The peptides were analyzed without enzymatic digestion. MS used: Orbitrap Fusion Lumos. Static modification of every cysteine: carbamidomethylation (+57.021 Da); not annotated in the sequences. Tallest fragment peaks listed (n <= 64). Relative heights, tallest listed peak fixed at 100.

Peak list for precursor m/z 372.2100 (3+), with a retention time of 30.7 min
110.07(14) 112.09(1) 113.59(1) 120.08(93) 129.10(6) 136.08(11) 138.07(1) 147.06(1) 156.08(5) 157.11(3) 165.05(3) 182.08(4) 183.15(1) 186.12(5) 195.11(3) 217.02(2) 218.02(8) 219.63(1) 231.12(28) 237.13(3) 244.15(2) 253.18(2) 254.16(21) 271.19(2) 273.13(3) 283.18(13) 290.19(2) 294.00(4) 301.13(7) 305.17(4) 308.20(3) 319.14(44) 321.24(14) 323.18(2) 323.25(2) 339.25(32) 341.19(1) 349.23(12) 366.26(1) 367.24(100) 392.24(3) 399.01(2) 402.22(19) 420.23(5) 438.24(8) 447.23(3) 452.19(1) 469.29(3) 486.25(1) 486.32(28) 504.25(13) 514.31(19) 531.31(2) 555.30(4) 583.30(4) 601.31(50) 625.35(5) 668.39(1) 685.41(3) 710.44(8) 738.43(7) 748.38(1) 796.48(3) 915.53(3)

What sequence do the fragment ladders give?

In neutral form, the 3+ precursor at m/z 372.2100 has a mass of 1113.608 Da.

y ions: C-terminus first, starting mass water plus a proton (19.018):
y1 182.08: +163.06 = Y
y2 319.14: +137.06 = H
y3 447.23: +128.09 = K
y4 504.25: +57.02 = G
y5 601.31: +97.06 = P
y6 748.38: +147.07 = F
Spacing between the final y ion and MH+: 366.24 = a gap, not read here

b series | from N-terminus | start H+ (1.007):
b2 254.16: +253.15 = a gap (could be P + R, in either order)
b3 367.24: +113.08 = L/I
b4 514.31: +147.07 = F
b6 668.39: +154.08 = a gap (could be G + P, in either order)
b7 796.48: +128.09 = K
Beyond the last b ion, up to the whole peptide (MH+, less water): 300.12 = a gap (could be H + Y, or N + W, in either order)

The steps fix <gap 253.15>LFPGKHY, where a mass stands for residues that they leave open. Each L may be isoleucine.

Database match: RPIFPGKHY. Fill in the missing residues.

The gap of 253.15 is RP, calculated 253.154.
Whole peptide: calculated 1113.608 Da, measured 1113.608.

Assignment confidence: firm, 99%
Annotation: 367.24 is b3, 120.08 is immonium F, 601.31 is y5, 319.14 is y2, 339.25 is a3, 486.32 is a4, 254.16 is b2, 514.31 is b4, 110.07 is immonium H, 504.25 is y4, 283.18 is internal PGK, 349.23 is b3-H2O, 136.08 is immonium Y, 301.13 is y2-H2O, 186.12 is internal GK, 420.23 is internal PGKH, 182.08 is y1, 237.13 is b2-NH3, 447.23 is y3, 796.48 is b7, 915.53 is b8-H2O, 323.18 is internal GKH, 668.39 is b6, 748.38 is y6, 486.25 is y4-H2O, 112.09 is immonium R-NH3